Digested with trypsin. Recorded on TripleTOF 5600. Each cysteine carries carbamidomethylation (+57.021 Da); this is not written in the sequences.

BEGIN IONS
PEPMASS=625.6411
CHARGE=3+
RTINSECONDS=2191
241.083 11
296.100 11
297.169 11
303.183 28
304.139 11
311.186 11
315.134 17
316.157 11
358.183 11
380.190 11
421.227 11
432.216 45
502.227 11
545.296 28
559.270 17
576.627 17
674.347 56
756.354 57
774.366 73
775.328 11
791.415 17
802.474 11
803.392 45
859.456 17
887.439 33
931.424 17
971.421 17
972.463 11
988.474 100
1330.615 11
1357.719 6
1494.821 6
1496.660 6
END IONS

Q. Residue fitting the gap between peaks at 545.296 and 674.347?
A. The gap amounts to 129.051; the matching residue is glutamate (E) at residue mass 129.043.

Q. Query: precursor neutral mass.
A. The neutral mass is 1873.901 Da, from (m/z − 1.00728) × 3.

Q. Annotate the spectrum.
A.
y2 303.183
y3 432.216
y4 545.296
b5 559.270
y5 674.347
b7-H2O 756.354
b7 774.366
y6 803.392
a8 859.456
b8 887.439
y8 988.474
b12 1330.615

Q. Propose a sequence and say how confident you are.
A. KLSDDNTIGQEEIEQR
Assignment confidence: 99%

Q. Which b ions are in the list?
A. b5, b7, b8 and b12.

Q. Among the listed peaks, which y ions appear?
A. y2, y3, y4, y5, y6 and y8.